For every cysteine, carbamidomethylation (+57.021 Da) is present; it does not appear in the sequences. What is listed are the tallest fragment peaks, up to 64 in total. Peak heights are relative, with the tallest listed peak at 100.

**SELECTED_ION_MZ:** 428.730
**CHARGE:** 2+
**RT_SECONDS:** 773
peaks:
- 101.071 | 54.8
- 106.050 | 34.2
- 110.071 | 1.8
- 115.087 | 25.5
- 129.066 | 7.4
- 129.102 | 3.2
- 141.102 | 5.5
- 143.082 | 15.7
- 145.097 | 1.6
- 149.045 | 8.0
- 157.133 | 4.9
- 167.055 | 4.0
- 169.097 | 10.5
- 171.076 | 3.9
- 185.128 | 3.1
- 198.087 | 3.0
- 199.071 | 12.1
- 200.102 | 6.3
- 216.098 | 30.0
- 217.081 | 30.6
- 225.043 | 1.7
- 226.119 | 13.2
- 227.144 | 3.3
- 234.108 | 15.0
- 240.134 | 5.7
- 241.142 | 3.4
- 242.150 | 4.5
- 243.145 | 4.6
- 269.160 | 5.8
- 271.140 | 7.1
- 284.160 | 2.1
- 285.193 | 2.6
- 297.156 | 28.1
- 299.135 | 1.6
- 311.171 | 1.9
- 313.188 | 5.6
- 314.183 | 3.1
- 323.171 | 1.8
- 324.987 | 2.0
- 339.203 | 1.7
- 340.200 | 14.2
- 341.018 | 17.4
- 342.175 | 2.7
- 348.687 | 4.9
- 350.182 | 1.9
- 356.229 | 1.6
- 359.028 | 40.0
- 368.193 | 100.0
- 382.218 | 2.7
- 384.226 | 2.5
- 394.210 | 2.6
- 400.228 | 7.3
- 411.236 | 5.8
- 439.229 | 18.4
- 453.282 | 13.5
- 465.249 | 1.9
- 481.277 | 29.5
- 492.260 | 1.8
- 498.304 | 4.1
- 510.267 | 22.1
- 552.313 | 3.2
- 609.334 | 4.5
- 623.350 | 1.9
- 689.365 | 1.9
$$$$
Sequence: AAPAGAAIQS (prob. 0.99)
Mods: none
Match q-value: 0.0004
Order not shown by the fragments: none
Explained peaks: y1 at 106.050, y2 at 234.108, b2 at 143.082, b3 at 240.134, b4 at 311.171, b5 at 368.193, b6 at 439.229, b7 at 510.267, b8 at 623.350, y2-H2O at 216.098, y2-NH3 at 217.081, b5-H2O at 350.182, b7-H2O at 492.260, a2 at 115.087, a5 at 340.200, a6 at 411.236, AG internal at 129.066, AP-CO internal at 141.102, AI-CO internal at 157.133, AP internal at 169.097, AI internal at 185.128, AGA internal at 200.102, PAG internal at 226.119, IQ internal at 242.150, AGAA internal at 271.140, APAG internal at 297.156, AIQ internal at 313.188, AAIQ internal at 384.226, PAGAAI internal at 481.277, Imm-Q at 101.071

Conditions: Proteins were subjected to digestion with trypsin. The experiment used Orbitrap Exploris 480 as its mass spectrometer.